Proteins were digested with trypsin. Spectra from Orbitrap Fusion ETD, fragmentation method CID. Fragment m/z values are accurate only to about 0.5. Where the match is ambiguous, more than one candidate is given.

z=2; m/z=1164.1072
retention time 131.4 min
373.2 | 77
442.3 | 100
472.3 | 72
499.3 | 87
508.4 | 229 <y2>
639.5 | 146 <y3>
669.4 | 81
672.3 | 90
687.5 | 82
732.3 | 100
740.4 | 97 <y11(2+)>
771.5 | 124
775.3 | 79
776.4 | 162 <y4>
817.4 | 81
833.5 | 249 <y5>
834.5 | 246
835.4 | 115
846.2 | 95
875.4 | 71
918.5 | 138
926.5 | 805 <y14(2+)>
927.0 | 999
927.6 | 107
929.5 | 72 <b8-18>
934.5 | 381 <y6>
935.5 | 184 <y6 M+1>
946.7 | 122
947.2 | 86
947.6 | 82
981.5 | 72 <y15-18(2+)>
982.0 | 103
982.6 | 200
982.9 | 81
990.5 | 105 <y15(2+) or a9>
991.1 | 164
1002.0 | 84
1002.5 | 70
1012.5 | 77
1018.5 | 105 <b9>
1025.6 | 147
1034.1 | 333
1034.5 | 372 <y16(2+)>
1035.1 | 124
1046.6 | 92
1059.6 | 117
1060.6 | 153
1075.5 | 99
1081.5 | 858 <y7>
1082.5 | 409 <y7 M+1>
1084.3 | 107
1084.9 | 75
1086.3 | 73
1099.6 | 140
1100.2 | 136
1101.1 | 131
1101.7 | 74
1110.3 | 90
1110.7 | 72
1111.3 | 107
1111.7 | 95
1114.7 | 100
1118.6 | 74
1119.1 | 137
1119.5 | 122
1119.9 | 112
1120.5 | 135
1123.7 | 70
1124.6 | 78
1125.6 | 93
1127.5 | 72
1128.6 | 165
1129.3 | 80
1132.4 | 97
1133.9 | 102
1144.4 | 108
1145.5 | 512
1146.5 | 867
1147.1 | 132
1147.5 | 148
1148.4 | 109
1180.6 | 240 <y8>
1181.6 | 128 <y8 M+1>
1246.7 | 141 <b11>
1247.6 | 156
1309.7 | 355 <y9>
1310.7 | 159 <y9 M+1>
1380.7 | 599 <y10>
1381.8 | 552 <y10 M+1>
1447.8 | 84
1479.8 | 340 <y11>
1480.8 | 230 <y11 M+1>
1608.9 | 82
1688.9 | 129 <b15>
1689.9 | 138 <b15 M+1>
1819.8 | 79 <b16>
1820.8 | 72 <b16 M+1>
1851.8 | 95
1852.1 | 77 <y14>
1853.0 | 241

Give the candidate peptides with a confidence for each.
FLSQPFQVAEVFTGHMGK[iTRAQ8plex]
Confidence in the match: very high

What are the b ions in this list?
b9, b11, b15 and b16.

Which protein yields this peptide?
ATP synthase F(1) complex subunit beta, mitochondrial (ATP5F1B, P06576), residues 463 to 480.

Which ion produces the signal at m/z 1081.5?
Assignment for m/z 1081.5: y7, i.e. the last 7 residues (FTGHMGK), charge 1+.

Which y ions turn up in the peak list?
y2, y3, y4, y5, y6, y7, y8, y9, y10, y11, y14 and y16.